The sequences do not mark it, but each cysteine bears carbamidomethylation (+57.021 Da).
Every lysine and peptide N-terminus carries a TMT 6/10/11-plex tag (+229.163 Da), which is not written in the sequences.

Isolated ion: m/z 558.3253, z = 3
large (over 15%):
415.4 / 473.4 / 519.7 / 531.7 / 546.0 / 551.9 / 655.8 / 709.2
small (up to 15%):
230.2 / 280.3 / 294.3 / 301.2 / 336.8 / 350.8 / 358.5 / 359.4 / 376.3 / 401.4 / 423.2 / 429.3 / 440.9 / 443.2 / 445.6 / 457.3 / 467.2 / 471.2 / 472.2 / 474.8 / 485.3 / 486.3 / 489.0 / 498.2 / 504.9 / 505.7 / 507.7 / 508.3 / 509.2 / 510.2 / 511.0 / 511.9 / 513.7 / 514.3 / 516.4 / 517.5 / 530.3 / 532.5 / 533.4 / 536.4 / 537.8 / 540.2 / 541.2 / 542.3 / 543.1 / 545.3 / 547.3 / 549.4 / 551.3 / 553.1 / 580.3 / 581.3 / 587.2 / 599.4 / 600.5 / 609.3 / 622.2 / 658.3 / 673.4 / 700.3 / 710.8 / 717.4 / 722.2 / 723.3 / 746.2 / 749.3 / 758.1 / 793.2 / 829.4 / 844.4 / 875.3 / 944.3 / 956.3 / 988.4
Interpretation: KLEFGS(ph)PK - 0.99
PTMs: phosphorylation on S6; Explained intensity: 39%; Bond coverage: 7 of 7; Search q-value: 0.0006; Protein's organism: Homo sapiens; Observed mass: 1671.954 Da
Peak annotations:
- 294.3: b1++
- 350.8: b2++
- 359.4: y1-NH3
- 376.3: y1
- 415.4: b3++
- 473.4: y2
- 489.0: b4++
- 517.5: b5++
- 542.3: y3-H3PO4
- 551.9: b6-H3PO4++
- 599.4: y4-H3PO4
- 600.5: b7-H3PO4++
- 700.3: b2

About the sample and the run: The sample was obtained from Homo sapiens. The sample: strain: HEK293T; material: cells; extract: phosphopeptide enrichment (Fe-NTA); fraction: 1. The proteins had been digested by trypsin. The spectra come from Orbitrap Fusion Lumos, and fragmentation was by CID. Fragment m/z values are accurate only to about 0.5.